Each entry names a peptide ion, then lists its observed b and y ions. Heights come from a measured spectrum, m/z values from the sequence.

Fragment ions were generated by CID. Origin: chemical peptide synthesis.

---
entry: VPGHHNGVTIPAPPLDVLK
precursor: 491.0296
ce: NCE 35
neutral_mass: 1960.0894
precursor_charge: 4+
peaks:
  - [147.113, 1, "y(1)"]
  - [180.136, 1, "y(3)^2+"]
  - [196.108, 1, "b(4)^2+"]
  - [197.128, 1, "b(2)"]
  - [237.650, 1, "y(4)^2+"]
  - [254.150, 1, "b(3)"]
  - [260.197, 1, "y(2)"]
  - [294.192, 1, "y(5)^2+"]
  - [300.488, 1, "b(9)^3+"]
  - [321.659, 1, "b(6)^2+"]
  - [338.182, 1, "b(10)^3+"]
  - [342.718, 1, "y(6)^2+"]
  - [350.170, 1, "b(7)^2+"]
  - [359.265, 1, "y(3)"]
  - [370.533, 16, "b(11)^3+"]
  - [391.209, 80, "b(4)"]
  - [391.245, 80, "y(7)^2+"]
  - [394.212, 8, "b(12)^3+"]
  - [426.563, 8, "b(13)^3+"]
  - [426.763, 8, "y(8)^2+"]
  - [450.228, 1, "b(9)^2+"]
  - [458.914, 1, "b(14)^3+"]
  - [474.292, 3, "y(4)"]
  - [475.289, 7, "y(9)^2+"]
  - [496.609, 1, "b(15)^3+"]
  - [506.770, 21, "b(10)^2+"]
  - [524.303, 1, "y(15)^3+"]
  - [528.268, 1, "b(5)"]
  - [534.951, 1, "b(16)^3+"]
  - [555.296, 1, "b(11)^2+"]
  - [567.974, 1, "b(17)^3+"]
  - [569.990, 1, "y(16)^3+"]
  - [582.355, 3, "y(11)^2+"]
  - [587.376, 1, "y(5)"]
  - [590.815, 100, "b(12)^2+"]
  - [605.669, 1, "b(18)^3+"]
  - [621.348, 1, "y(18)^3+"]
  - [639.341, 1, "b(13)^2+"]
  - [642.311, 1, "b(6)"]
  - [660.400, 1, "y(13)^2+"]
  - [684.429, 17, "y(6)"]
  - [687.867, 1, "b(14)^2+"]
  - [699.332, 1, "b(7)"]
  - [717.422, 1, "y(14)^2+"]
  - [744.410, 1, "b(15)^2+"]
  - [781.482, 13, "y(7)"]
  - [798.401, 1, "b(8)"]
  - [851.457, 1, "b(17)^2+"]
  - [852.519, 1, "y(8)"]
  - [854.481, 1, "y(16)^2+"]
  - [899.448, 1, "b(9)"]
  - [949.572, 1, "y(9)"]
  - [1012.532, 1, "b(10)"]

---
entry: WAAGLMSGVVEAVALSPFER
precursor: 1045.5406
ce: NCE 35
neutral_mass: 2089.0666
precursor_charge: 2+
peaks:
  - [329.161, 1, "b(3)"]
  - [386.182, 1, "b(4)"]
  - [451.230, 1, "y(3)"]
  - [499.266, 5, "b(5)"]
  - [548.283, 53, "y(4)"]
  - [609.330, 1, "y(11)^2+"]
  - [630.307, 6, "b(6)"]
  - [635.315, 100, "y(5)"]
  - [658.864, 1, "y(12)^2+"]
  - [687.375, 2, "y(13)^2+"]
  - [717.339, 1, "b(7)"]
  - [730.891, 1, "y(14)^2+"]
  - [748.399, 29, "y(6)"]
  - [774.360, 1, "b(8)"]
  - [796.411, 1, "y(15)^2+"]
  - [819.436, 71, "y(7)"]
  - [873.429, 14, "b(9)"]
  - [881.464, 2, "y(17)^2+"]
  - [918.504, 17, "y(8)"]
  - [952.501, 2, "y(19)^2+"]
  - [972.497, 14, "b(10)"]
  - [989.541, 20, "y(9)"]
  - [1101.540, 8, "b(11)"]
  - [1118.584, 27, "y(10)"]
  - [1172.577, 14, "b(12)"]
  - [1217.652, 34, "y(11)"]
  - [1271.645, 26, "b(13)"]
  - [1316.721, 6, "y(12)"]
  - [1342.682, 17, "b(14)"]
  - [1373.742, 16, "y(13)"]
  - [1455.766, 37, "b(15)"]
  - [1460.774, 16, "y(14)"]
  - [1542.798, 19, "b(16)"]
  - [1591.815, 13, "y(15)"]
  - [1639.851, 1, "b(17)"]
  - [1761.920, 1, "y(17)"]
  - [1786.920, 1, "b(18)"]
  - [1832.958, 1, "y(18)"]
  - [1915.962, 1, "b(19)"]

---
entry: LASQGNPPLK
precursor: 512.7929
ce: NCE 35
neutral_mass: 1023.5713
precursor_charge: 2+
peaks:
  - [147.113, 1, "y(1)"]
  - [185.128, 13, "b(2)"]
  - [260.197, 1, "y(2)"]
  - [272.160, 5, "b(3)"]
  - [313.187, 1, "y(6)^2+"]
  - [357.250, 5, "y(3)"]
  - [377.216, 2, "y(7)^2+"]
  - [400.219, 7, "b(4)"]
  - [420.732, 100, "y(8)^2+"]
  - [454.302, 56, "y(4)"]
  - [456.251, 10, "y(9)^2+"]
  - [457.241, 2, "b(5)"]
  - [568.345, 7, "y(5)"]
  - [571.283, 21, "b(6)"]
  - [625.367, 45, "y(6)"]
  - [668.336, 2, "b(7)"]
  - [753.425, 12, "y(7)"]
  - [765.389, 1, "b(8)"]
  - [840.457, 60, "y(8)"]
  - [878.473, 10, "b(9)"]
  - [911.495, 4, "y(9)"]

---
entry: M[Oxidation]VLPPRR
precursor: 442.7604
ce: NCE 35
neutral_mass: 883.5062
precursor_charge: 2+
peaks:
  - [175.119, 44, "y(1)"]
  - [247.111, 27, "b(2)"]
  - [263.166, 54, "y(4)^2+"]
  - [319.708, 23, "y(5)^2+"]
  - [331.220, 21, "y(2)"]
  - [355.705, 14, "b(6)^2+"]
  - [360.195, 61, "b(3)"]
  - [369.243, 32, "y(6)^2+"]
  - [428.273, 83, "y(3)"]
  - [457.248, 13, "b(4)"]
  - [525.326, 100, "y(4)"]
  - [554.301, 22, "b(5)"]
  - [638.410, 23, "y(5)"]
  - [710.402, 27, "b(6)"]
  - [737.478, 10, "y(6)"]

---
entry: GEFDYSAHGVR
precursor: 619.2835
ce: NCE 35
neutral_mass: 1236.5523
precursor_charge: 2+
peaks:
  - [175.119, 1, "y(1)"]
  - [187.071, 5, "b(2)"]
  - [270.156, 1, "y(5)^2+"]
  - [274.187, 3, "y(2)"]
  - [313.672, 1, "y(6)^2+"]
  - [331.209, 26, "y(3)"]
  - [334.140, 5, "b(3)"]
  - [395.204, 34, "y(7)^2+"]
  - [449.167, 14, "b(4)"]
  - [452.717, 14, "y(8)^2+"]
  - [454.183, 1, "b(8)^2+"]
  - [468.268, 52, "y(4)"]
  - [526.251, 100, "y(9)^2+"]
  - [532.228, 1, "b(10)^2+"]
  - [539.305, 35, "y(5)"]
  - [590.773, 4, "y(10)^2+"]
  - [612.230, 1, "b(5)"]
  - [626.337, 53, "y(6)"]
  - [699.262, 6, "b(6)"]
  - [770.299, 10, "b(7)"]
  - [789.400, 71, "y(7)"]
  - [904.427, 27, "y(8)"]
  - [907.358, 22, "b(8)"]
  - [964.380, 4, "b(9)"]
  - [1051.496, 14, "y(9)"]
  - [1063.448, 11, "b(10)"]

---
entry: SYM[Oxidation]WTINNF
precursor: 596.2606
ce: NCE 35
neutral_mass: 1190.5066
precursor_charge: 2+
peaks:
  - [166.086, 1, "y(1)"]
  - [251.103, 5, "b(2)"]
  - [280.129, 21, "y(2)"]
  - [394.172, 100, "y(3)"]
  - [398.138, 17, "b(3)"]
  - [507.256, 75, "y(4)"]
  - [584.217, 69, "b(4)"]
  - [608.304, 41, "y(5)"]
  - [685.265, 67, "b(5)"]
  - [794.383, 24, "y(6)"]
  - [798.349, 73, "b(6)"]
  - [912.392, 26, "b(7)"]
  - [941.419, 4, "y(7)"]
  - [1026.435, 36, "b(8)"]